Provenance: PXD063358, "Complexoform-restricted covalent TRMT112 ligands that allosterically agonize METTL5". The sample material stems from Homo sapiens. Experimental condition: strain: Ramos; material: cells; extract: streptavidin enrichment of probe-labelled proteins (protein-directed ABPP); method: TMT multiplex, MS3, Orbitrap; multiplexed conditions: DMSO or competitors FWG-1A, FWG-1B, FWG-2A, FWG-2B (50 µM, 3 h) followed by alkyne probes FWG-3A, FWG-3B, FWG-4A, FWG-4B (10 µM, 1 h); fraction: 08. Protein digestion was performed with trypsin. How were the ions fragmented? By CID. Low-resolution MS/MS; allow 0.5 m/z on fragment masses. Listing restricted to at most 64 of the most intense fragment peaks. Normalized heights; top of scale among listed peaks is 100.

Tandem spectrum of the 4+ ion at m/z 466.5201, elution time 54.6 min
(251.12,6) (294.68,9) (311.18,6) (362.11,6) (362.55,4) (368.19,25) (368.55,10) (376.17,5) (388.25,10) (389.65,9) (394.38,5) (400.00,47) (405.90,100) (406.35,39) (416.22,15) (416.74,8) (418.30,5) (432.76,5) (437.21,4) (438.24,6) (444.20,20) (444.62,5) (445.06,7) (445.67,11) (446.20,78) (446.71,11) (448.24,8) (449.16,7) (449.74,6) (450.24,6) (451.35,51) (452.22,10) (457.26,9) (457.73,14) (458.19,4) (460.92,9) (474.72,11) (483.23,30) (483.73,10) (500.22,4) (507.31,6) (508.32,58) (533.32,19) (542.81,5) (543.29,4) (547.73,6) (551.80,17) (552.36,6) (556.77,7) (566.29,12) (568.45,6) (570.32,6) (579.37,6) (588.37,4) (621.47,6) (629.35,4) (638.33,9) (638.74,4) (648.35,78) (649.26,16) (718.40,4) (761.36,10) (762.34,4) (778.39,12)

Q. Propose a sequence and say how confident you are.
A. [+304.2071]-LDDLHTLYHK[+304.2071] [99%]

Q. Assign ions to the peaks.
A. 294.68 (y2^2); 368.55 (y6^3); 405.90 (y7^3); 418.30 (b1); 451.35 (y1); 452.22 (y1 isotope); 483.23 (y5^2); 533.32 (b2); 551.80 (y6^2); 588.37 (y2); 638.33 (b8^2); 648.35 (b3); 649.26 (b3 isotope); 761.36 (b4); 762.34 (b4 isotope)

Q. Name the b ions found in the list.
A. b1, b2, b3, b4 and b8.

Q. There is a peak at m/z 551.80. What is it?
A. The peak at m/z 551.80 belongs to y6^2, i.e. the last 6 residues (HTLYHK), charge 2+.